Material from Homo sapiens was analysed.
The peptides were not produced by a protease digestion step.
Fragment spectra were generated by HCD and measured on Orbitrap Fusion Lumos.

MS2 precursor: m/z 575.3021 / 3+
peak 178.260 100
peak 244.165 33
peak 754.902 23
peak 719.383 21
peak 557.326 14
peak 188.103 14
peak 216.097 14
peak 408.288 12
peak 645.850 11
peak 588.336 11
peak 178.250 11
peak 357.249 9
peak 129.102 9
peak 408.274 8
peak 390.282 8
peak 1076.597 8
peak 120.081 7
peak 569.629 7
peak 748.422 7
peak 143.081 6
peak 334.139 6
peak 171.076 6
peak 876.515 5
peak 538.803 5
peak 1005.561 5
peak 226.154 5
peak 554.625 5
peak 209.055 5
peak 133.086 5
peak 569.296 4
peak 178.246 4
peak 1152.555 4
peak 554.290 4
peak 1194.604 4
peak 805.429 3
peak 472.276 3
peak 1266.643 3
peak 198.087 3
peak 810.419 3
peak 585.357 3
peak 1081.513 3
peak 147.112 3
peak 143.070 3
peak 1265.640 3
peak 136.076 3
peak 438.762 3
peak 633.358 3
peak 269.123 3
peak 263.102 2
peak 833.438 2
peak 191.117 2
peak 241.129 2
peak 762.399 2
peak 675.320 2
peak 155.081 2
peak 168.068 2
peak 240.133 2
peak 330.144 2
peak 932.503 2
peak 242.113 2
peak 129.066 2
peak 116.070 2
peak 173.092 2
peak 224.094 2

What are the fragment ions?
120.081 (F immonium) | 129.102 (y1-18) | 136.076 (Y immonium) | 147.112 (y1) | 155.081 (internal-TA-18) | 173.092 (internal-TA) | 188.103 (a2) | 198.087 (b2-18) | 216.097 (b2) | 226.154 (y2-18) | 244.165 (y2) | 263.102 (internal-FD) | 269.123 (b3-18) | 334.139 (internal-AFD) | 357.249 (y3) | 438.762 (y7(2+)) | 472.276 (y4) | 538.803 (y9(2+)) | 569.296 (p-18(3+)) | 569.629 (p-17(3+)) | 585.357 (y5) | 588.336 (y10(2+)) | 645.850 (y11(2+)) | 675.320 (b12-18(2+)) | 719.383 (y12(2+)) | 748.422 (y6) | 754.902 (y13(2+)) | 805.429 (y14(2+)) | 876.515 (y7) | 1005.561 (y8) | 1076.597 (y9)

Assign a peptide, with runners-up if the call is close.
NTAFDVAEKYLDIPK
Estimated confidence: 99%
Not ruled out: nothing close

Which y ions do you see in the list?
y1, y2, y3, y4, y5, y6, y7, y8, y9, y10, y11, y12, y13 and y14.